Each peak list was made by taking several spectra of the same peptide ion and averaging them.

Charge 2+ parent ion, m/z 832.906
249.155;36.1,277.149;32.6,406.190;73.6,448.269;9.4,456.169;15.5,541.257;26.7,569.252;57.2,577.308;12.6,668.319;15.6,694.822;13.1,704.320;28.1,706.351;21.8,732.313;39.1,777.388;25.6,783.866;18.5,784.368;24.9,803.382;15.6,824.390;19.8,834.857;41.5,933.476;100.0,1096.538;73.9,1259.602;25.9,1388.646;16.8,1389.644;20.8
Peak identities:
448.27  y4
577.31  y5 +E
706.35  y6 +E
777.39  y7 +A
933.48  y9 +VG
1096.54  y10 +Y
1259.60  y11 +Y
1388.65  y12 +E
694.82  y12++
277.15  b2 +YL
406.19  b3 +E
569.25  b4 +Y
732.31  b5 +Y
249.16  a2
541.26  a4
704.32  a5
824.39  p-NH3++
456.17  internal EYY
1389.64  y12 13C
Candidates, best first:
* YLEYYVGAEETSLK (0.99)
PTMs: none
Formula: C77H113N15O26
Theoretical neutral mass: 1663.7981 Da
Intensity explained: 85%
Residues whose order the peaks leave open: Y1-L2, V6-G7, T11-K14

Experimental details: Organism: Zea mays. The spectra were recorded with CID fragmentation.